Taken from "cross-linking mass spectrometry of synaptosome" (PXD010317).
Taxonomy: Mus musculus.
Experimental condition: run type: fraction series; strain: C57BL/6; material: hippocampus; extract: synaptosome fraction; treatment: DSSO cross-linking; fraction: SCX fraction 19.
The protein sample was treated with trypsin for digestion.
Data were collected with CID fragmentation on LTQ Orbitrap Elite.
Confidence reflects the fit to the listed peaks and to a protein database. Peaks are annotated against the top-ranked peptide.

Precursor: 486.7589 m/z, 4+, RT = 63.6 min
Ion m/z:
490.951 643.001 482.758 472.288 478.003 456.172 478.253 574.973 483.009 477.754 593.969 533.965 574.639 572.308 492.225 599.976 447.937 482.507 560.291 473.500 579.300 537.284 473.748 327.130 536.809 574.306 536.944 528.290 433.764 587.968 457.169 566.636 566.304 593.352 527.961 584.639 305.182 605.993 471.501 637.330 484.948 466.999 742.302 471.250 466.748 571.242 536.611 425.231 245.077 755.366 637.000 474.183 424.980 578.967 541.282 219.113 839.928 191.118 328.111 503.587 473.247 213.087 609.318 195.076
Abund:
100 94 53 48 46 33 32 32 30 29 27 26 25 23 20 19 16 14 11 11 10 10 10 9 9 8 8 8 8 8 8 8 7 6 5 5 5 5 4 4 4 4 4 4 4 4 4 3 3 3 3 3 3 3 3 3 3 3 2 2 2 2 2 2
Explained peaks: y12+++ 490.951; y8++ 472.288; b4-H2O 456.172; y13+++ 533.965; y14+++ 572.308; b8-H2O++ 492.225; b15+++ 599.976; y11+++ 447.937; parent-NH3++++ 482.507; b3-H2O 327.130; y9++ 536.809; y10++ 593.352; y3 305.182; y15+++ 605.993; b6-NH3 742.302; b12-NH3++ 755.366; b4 474.183; b14-H2O++ 839.928; b3-NH3 328.111; b2-NH3 213.087
Candidate peptides:
  QTDEERLELRQQIGTK, almost certain, 99%
Error: -0.4 ppm | Share of listed intensity explained: 39% | Bonds covered: 10 of 15 | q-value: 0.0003 | Protein's organism: Mus musculus | Precursor neutral mass: 1943.006 Da | Residues whose order the peaks leave open: L9-I13, G14-T15